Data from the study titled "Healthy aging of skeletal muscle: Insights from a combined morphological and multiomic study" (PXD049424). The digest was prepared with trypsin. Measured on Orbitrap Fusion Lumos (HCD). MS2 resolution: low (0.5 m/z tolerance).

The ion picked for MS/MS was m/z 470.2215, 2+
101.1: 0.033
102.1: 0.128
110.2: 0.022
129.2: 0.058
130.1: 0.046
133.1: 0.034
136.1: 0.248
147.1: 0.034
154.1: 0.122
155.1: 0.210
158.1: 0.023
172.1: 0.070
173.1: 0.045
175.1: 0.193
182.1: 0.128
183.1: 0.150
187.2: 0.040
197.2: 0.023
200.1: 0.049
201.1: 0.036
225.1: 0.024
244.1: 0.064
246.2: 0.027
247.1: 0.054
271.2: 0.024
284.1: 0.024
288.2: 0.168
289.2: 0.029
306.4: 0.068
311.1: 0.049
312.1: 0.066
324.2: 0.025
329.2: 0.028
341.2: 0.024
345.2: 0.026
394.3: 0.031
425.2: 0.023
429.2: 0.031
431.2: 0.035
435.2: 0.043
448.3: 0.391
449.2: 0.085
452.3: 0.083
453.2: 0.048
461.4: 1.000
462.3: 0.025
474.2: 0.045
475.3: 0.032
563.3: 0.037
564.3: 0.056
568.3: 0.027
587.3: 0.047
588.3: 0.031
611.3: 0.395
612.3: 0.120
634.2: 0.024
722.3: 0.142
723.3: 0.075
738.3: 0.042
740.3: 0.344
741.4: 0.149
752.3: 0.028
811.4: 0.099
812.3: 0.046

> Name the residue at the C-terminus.
Arginine, symbol R.

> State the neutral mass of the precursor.
938.428 Da = 2 × (m/z − 1.00728).

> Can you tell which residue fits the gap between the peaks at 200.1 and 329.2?
Difference 129.1, in line with glutamate (E) (residue mass 129.0).

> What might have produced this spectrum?
- QAEYC(+57.02)IR, probability 99%

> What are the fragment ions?
parent-18^2 (461.4), y4 (611.3), y3 (448.3), y5 (740.3), Imm-Y (136.1), y1 (175.1), y2 (288.2), b2-17 (183.1), y5 M+1 (741.4), y5-18 (722.3), b2-18 (182.1), y4 M+1 (612.3), y6 (811.4), y3 M+1 (449.2), a2 (172.1), b3-17 (312.1), b3-18 (311.1), b2 (200.1), y6 M+1 (812.3), b4-18 (474.2), y3-17 (431.2), a1 (101.1), b3 (329.2), y2-17 (271.2), b5-18 (634.2), y1-17 (158.1)

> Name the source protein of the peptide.
Alpha-actinin-3 (ACTN3, Q08043), residues 865 to 871.

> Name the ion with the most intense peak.
The m/z 461.4 peak is parent-18^2, meaning the whole peptide after loss of water.

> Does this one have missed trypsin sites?
Zero missed sites.

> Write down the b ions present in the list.
b2 and b3.